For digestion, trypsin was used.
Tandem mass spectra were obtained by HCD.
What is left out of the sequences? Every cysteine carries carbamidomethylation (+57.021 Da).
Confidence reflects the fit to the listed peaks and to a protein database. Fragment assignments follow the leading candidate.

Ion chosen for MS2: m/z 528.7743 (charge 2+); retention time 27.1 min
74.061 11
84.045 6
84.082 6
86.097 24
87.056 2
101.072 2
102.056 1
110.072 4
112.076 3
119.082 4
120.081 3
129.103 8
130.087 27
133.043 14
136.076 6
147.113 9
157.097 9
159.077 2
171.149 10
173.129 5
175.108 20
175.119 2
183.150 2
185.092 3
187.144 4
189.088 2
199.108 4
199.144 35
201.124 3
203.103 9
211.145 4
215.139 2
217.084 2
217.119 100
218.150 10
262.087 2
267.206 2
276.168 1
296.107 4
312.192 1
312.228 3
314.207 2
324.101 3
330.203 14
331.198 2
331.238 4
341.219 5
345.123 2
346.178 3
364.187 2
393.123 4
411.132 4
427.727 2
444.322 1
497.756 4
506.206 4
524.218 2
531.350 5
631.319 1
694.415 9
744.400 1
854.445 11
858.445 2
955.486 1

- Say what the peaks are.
  147.113 -> y1 +K, 218.150 -> y2 +A, 331.238 -> y3 +I, 444.322 -> y4 +L, 531.350 -> y5 +S, 694.415 -> y6 +Y, 854.445 -> y7 +C, 427.727 -> y7^2, 955.486 -> y8 +T, 203.103 -> b2 +TT, 129.103 -> y1-18, 130.087 -> y1-17, 201.124 -> y2-17, 314.207 -> y3-17, 185.092 -> b2-18, 345.123 -> b3-18, 74.061 -> a1, 175.108 -> a2, 346.178 -> YSL-18 internal, 364.187 -> YSL internal, 393.123 -> CYS-18 internal, 411.132 -> CYS internal, 524.218 -> CYSL internal, 84.082 -> immonium K-17, 86.097 -> immonium L/I, 133.043 -> immonium C(cam), 136.076 -> immonium Y

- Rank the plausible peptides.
  TTCYSLIAK
Match confidence: very strong
Other candidates: n/a

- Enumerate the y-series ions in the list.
  y1, y2, y3, y4, y5, y6, y7 and y8.

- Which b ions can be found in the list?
  b2.

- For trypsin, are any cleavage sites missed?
  No.